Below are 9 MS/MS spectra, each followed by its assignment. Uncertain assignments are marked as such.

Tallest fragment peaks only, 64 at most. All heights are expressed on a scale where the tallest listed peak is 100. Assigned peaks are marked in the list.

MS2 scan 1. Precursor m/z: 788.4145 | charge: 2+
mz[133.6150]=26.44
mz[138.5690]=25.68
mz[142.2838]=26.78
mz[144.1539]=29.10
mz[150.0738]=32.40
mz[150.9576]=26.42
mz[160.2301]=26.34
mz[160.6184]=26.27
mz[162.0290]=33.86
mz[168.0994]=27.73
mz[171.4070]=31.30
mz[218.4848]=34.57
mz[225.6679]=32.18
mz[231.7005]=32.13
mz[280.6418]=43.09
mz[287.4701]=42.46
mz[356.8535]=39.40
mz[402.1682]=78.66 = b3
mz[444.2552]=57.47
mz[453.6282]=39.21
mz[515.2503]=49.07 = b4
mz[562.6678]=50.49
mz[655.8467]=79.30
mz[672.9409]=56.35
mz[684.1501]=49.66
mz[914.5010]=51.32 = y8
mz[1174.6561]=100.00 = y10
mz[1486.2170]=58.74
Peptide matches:
* [+42.0106]-MDILFAQIQADLR, 90%
Formula: C70H114N18O21S; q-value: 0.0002; Observed mass: 1574.814 Da

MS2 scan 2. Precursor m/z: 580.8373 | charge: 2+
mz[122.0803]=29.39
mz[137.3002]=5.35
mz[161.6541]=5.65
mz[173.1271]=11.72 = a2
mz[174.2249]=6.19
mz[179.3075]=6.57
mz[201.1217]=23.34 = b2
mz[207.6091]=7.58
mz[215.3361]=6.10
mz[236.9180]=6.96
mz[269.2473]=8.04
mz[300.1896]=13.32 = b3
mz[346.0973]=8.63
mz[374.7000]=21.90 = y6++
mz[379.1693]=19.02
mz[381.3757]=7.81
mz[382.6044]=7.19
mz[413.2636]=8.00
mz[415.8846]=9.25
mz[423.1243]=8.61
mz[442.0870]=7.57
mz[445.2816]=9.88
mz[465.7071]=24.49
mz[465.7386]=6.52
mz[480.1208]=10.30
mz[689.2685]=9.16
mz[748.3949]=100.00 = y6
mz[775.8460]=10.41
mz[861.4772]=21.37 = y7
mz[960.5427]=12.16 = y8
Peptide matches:
* SLVLPVETFR, 90%
Formula: C54H89N13O15; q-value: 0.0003; Observed mass: 1159.660 Da

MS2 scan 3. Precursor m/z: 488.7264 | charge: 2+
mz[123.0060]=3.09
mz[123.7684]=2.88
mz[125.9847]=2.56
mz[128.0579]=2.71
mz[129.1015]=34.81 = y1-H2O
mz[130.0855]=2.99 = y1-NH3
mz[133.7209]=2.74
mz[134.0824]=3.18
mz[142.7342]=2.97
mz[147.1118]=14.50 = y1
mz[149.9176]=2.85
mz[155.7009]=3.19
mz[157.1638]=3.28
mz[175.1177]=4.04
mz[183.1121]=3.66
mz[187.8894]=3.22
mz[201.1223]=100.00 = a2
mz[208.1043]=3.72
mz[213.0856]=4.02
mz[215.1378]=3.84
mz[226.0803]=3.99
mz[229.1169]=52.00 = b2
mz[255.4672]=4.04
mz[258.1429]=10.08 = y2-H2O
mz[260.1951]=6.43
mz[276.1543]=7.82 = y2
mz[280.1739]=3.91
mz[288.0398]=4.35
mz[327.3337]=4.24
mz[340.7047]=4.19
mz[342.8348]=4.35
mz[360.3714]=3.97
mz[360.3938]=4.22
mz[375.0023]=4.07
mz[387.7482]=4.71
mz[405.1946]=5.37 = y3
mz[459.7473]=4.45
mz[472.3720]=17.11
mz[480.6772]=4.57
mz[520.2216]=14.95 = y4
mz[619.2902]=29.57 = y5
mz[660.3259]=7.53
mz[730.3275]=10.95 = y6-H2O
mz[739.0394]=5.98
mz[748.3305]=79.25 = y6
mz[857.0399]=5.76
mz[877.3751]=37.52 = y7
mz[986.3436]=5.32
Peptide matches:
* VEEVDEEK, 99%
Formula: C40H65N9O19; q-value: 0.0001; Observed mass: 975.438 Da

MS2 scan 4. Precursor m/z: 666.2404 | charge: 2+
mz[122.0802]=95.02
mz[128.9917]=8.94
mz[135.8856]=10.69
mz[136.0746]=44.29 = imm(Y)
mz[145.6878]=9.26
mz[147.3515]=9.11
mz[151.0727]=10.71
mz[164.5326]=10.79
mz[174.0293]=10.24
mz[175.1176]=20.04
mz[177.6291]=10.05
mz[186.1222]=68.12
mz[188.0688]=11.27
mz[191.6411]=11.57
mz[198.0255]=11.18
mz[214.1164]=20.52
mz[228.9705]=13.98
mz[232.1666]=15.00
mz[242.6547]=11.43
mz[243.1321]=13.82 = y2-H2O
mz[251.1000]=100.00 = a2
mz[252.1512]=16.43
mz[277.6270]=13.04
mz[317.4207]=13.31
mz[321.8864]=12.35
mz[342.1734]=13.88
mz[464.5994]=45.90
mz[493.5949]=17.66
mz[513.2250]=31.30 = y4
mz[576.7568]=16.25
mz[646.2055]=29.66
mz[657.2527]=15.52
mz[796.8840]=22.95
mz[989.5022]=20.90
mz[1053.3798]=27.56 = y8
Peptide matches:
* DYM[+15.9949]DDYHDEL, 60%
Observed mass: 1330.466 Da

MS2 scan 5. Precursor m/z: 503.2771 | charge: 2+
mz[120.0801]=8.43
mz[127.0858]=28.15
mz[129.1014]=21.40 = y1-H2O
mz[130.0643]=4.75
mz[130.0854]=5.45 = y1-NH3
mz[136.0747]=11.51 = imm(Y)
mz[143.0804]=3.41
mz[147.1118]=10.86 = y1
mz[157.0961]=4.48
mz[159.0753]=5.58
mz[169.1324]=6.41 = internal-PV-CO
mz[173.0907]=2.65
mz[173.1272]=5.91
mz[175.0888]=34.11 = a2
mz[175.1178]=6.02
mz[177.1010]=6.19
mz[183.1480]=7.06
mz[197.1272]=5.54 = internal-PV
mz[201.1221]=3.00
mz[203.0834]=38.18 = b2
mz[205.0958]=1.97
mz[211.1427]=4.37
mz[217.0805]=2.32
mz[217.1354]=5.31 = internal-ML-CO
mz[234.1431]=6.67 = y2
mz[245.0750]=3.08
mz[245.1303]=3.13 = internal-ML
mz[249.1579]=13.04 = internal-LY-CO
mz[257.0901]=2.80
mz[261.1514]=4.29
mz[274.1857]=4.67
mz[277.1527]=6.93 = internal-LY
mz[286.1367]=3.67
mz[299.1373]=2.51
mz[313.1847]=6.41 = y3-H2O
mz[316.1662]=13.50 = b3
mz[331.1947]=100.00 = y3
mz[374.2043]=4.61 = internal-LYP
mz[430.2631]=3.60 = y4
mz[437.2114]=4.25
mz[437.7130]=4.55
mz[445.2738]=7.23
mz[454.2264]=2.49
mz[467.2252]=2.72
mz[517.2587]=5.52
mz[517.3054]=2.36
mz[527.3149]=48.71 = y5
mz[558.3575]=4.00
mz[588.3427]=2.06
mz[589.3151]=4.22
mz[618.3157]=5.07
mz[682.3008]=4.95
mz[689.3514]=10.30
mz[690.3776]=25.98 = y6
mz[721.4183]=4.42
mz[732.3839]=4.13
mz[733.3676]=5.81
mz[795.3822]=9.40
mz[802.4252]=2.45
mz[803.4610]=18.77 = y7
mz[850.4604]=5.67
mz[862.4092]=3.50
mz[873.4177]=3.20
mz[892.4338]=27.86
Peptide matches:
* AMLYPVPSK, 99%
Formula: C47H76N10O12S; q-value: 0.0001; Observed mass: 1004.540 Da

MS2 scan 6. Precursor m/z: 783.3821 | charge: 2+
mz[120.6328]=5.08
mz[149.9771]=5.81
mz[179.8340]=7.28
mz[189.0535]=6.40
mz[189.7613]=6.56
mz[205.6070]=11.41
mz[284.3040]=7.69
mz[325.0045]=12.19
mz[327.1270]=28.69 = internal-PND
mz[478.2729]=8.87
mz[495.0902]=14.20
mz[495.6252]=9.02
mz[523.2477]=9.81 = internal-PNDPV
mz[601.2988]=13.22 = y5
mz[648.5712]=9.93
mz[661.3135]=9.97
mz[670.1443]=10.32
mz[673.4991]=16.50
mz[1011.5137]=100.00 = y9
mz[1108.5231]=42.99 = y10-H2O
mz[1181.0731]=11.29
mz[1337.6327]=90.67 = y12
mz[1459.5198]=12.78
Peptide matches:
* DIPNDPVVDNPNTR, 60%
Observed mass: 1564.750 Da

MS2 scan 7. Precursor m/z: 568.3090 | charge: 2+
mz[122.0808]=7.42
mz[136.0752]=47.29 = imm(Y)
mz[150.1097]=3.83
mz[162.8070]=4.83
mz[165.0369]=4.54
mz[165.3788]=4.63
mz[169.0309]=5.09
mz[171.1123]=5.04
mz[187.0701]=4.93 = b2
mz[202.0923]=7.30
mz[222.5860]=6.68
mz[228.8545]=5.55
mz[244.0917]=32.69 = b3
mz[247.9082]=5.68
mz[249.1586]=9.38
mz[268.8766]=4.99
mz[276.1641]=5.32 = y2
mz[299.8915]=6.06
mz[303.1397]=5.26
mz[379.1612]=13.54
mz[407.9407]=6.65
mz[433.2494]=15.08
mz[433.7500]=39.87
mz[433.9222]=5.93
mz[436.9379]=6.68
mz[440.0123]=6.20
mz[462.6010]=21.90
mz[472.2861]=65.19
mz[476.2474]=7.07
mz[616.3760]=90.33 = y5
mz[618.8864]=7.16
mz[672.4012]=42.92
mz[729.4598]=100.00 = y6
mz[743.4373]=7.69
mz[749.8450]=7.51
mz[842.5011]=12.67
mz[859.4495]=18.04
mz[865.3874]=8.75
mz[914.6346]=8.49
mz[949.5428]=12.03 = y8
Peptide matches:
* DAGYIVLQTR, 99%
Formula: C50H82N14O16; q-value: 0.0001; Observed mass: 1134.603 Da

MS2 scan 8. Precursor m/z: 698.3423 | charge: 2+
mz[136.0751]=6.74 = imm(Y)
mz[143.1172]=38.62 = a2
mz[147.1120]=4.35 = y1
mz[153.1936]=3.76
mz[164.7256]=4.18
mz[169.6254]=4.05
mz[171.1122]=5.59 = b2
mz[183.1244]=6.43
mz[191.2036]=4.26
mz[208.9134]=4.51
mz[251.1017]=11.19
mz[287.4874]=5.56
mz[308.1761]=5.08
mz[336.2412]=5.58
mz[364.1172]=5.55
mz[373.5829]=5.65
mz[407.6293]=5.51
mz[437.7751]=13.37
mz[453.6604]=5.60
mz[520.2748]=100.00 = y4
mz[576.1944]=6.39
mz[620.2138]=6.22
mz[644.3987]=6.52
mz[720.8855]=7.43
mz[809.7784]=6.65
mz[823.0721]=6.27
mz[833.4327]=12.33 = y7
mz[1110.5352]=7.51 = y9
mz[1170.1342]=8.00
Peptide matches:
* GIDYNAEIPFEK, 90%
Formula: C64H94N14O21; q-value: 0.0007; Observed mass: 1394.670 Da

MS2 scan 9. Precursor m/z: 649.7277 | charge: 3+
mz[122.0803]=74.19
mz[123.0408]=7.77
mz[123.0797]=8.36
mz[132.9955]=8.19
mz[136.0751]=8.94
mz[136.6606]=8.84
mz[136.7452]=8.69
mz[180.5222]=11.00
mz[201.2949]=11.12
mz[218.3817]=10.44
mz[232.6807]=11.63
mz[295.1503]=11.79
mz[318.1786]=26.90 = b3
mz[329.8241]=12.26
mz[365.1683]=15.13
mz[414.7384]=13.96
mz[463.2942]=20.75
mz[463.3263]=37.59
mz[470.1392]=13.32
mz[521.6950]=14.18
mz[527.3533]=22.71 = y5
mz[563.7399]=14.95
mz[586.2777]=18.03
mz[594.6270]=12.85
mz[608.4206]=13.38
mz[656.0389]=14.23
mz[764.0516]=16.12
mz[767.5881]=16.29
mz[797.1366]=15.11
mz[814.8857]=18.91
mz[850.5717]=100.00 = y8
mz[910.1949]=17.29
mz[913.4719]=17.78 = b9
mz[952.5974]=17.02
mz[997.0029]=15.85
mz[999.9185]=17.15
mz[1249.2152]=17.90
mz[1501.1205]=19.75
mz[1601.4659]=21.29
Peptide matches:
* LGFIPDGVNLAPILPVLAK, 60%
Observed mass: 1946.161 Da

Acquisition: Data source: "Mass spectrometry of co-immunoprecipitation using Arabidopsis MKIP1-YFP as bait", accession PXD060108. Source organism: Arabidopsis thaliana. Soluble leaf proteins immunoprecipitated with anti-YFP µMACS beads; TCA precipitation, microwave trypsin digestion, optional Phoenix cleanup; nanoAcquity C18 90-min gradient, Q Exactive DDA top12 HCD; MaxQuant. The protease used was trypsin. MS instrument: Q Exactive. Fragments with a clear isotope pattern were recalculated as singly charged ions.